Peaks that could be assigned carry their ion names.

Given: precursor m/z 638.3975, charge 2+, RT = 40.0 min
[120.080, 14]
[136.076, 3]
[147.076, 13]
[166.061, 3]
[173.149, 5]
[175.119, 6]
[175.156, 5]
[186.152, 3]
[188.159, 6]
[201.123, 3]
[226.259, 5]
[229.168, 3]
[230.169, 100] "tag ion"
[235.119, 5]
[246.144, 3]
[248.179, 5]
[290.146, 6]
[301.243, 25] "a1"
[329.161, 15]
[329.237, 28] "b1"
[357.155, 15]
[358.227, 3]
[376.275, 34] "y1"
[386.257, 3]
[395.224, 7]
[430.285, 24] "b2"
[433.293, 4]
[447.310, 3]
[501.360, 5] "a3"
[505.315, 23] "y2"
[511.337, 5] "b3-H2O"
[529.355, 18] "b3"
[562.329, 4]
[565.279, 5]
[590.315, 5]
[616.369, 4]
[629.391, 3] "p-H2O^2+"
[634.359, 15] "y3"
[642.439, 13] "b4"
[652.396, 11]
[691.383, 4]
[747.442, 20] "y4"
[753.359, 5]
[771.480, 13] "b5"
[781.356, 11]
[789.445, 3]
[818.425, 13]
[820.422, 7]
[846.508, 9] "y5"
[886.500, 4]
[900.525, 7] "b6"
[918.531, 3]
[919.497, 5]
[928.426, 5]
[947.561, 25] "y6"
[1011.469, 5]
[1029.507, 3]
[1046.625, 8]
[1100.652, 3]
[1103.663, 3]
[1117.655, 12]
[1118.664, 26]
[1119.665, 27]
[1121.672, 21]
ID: [TMT6plex]-VTVLEEK[TMT6plex]
Assignment confidence: high
Chemical formula: C52[13C]8H104N10[15N]2O17 | Intensity explained: 52% | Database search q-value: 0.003 | From protein: Thyroid receptor-interacting protein 11 (TRIP11, Q15643) | Taxon: Homo sapiens | Residues whose order the peaks leave open: none

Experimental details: The sample under study is from Homo sapiens. Experimental condition: strain: SaOS-2; material: osteosarcoma cells; tmt mix: MST4 overexpression and empty vector control, three replicates each. Digestion protease: trypsin. Instrument: Orbitrap Fusion; fragmentation: HCD.